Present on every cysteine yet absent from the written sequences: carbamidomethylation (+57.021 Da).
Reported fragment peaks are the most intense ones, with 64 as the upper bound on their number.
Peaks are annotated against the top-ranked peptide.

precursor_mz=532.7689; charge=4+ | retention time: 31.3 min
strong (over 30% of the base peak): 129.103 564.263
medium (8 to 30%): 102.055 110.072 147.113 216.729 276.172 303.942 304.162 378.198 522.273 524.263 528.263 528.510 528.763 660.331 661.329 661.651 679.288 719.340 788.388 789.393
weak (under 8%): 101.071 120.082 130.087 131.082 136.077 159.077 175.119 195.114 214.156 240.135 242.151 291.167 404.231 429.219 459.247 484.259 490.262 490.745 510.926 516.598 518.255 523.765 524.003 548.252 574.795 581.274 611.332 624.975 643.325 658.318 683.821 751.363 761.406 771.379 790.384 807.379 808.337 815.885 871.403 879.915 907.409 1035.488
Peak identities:
ion	m/z
y1 +K	147.11
y3 +GS	291.17
y4 +S	378.20
y6 +GE	564.26
y7 +N(+0.98)	679.29
y8 +E	808.34
y9 +V	907.41
y10 +K	1035.49
y10++	518.26
y11++ +I	574.80
y12++ +H	643.33
y12+++	429.22
y14++ +SE	751.36
y15++ +E	815.89
y16++ +Q	879.92
b8++	490.75
b10++ +IK	611.33
b13+++ +VEN(+0.98)	522.27
b18+++	661.33
y1-H2O	129.10
y1-NH3	130.09
y15-NH3++	807.38
y16-NH3++	871.40
b2-NH3	240.14
precursor-H2O++++	528.26
precursor-NH3++++	528.51
immonium Q	101.07
immonium E	102.06
immonium H	110.07
precursor-NH3++++ 13C	528.76
Top candidate: KQIQESEHIKVEN(+0.98)GESGSK (near certain, 99%)
Modifications: deamidation on N13
Theoretical neutral mass: 2127.0444 Da
Precursor mass error: +1.0 ppm
Explained intensity: 60%
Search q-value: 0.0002
Residues whose order the peaks leave open: K1-I3, S6-E7, G14-E15, G17-S18

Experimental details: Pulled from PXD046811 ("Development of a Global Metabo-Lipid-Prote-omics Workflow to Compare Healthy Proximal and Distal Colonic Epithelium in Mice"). The specimen is from Mus musculus. Recorded for this sample: genotype: wild type; health: healthy. Digestion enzyme: trypsin. The instrument in this experiment was Q Exactive HF-X; ions were fragmented by HCD.